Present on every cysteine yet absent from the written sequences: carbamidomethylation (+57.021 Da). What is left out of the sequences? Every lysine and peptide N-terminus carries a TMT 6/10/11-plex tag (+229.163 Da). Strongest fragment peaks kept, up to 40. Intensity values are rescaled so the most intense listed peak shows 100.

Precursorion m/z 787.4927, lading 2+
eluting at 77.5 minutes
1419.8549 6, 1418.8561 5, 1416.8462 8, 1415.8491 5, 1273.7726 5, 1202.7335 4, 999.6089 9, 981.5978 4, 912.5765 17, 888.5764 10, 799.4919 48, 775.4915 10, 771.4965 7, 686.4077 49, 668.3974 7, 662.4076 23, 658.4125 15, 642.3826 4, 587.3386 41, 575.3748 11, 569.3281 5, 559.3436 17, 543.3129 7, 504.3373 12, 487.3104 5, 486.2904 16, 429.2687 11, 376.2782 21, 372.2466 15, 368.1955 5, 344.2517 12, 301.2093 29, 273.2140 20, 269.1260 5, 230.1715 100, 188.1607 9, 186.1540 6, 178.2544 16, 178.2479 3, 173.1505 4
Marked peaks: y1 376.2782 | y2 504.3373 | y3 575.3748 | y4 662.4076 | y5 775.4915 | y6 888.5764 | y10 1202.7335 | y11 1273.7726 | b1 301.2093 | b2 372.2466 | b3 429.2687 | b4 486.2904 | b5 587.3386 | b6 686.4077 | b7 799.4919 | b8 912.5765 | b9 999.6089 | y2-NH3 487.3104 | b5-H2O 569.3281 | b6-H2O 668.3974 | b9-H2O 981.5978 | a1 273.2140 | a2 344.2517 | a5 559.3436 | a6 658.4125 | a7 771.4965 | cleaved tag 230.1715
What it could be:
#1 AAGGTVLISAQK 99%
Mods: only the fixed ones | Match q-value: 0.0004 | Protein: Signal transduction histidine kinase, LytS (Dhaf_2452, B8FU66) | Organism: Desulfitobacterium hafniense | Observed mass: 1572.971 Da | Residues whose order the peaks leave open: none

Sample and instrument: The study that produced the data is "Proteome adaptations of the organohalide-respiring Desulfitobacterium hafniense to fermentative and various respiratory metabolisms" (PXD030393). The analysed material came from Desulfitobacterium hafniense DCB-2. The peptides come from proteins digested with trypsin. Precursors were fragmented using HCD; instrument: Orbitrap Fusion Lumos.